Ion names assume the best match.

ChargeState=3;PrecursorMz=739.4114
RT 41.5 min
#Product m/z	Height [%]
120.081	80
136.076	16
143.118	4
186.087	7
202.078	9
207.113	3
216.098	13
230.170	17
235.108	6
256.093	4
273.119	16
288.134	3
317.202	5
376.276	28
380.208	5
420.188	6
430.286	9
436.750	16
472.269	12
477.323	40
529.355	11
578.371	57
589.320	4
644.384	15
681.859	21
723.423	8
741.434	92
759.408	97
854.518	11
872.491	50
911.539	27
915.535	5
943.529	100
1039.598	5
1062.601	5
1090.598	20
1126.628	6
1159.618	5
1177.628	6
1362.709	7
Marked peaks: 376.276 is y1 +K[+229.1629], 477.323 is y2 +T, 578.371 is y3 +T, 741.434 is y4 +Y, 854.518 is y5 +I, 911.539 is y6 +G, 1039.598 is y7 +Q, 1126.628 is y8 +S, 317.202 is b1 +[+229.1629]-S, 430.286 is b2 +I, 529.355 is b3 +V, 644.384 is b4 +D, 759.408 is b5 +D, 872.491 is b6 +L, 943.529 is b7 +A, 1090.598 is b8 +F, 1177.628 is b9 +S, 1362.709 is b11 +QG, 723.423 is y4-H2O, 1159.618 is b9-H2O, 915.535 is a7, 1062.601 is a8, 186.087 is int. QG, 207.113 is int. FS-CO, 216.098 is int. SQ, 235.108 is int. FS, 273.119 is int. SQG, 420.188 is int. FSQG, 120.081 is imm. F, 136.076 is imm. Y, 230.170 is cleaved tag
Rank 1: [+229.1629]-SIVDDLAFSQGIYTTK[+229.1629]
Match confidence: 99%
Alternative assignments: none
Molecular formula: C95[13C]8H164N20[15N]2O31; Calculated mass: 2215.2142 Da; Precursor error: -0.8 ppm; Backbone bonds with an ion: 15 of 15

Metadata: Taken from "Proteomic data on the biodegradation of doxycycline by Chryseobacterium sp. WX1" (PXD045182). The sample comes from Chryseobacterium sp. P567. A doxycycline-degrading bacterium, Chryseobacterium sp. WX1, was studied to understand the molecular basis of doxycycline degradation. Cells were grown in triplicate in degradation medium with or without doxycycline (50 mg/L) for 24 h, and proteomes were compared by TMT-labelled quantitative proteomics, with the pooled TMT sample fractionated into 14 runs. Sample details: strain: WX1; material: cells; time: 24 h; medium: doxycycline degradation medium. The enzyme used for digestion was trypsin. How were the spectra acquired? On Orbitrap Exploris 480, using HCD.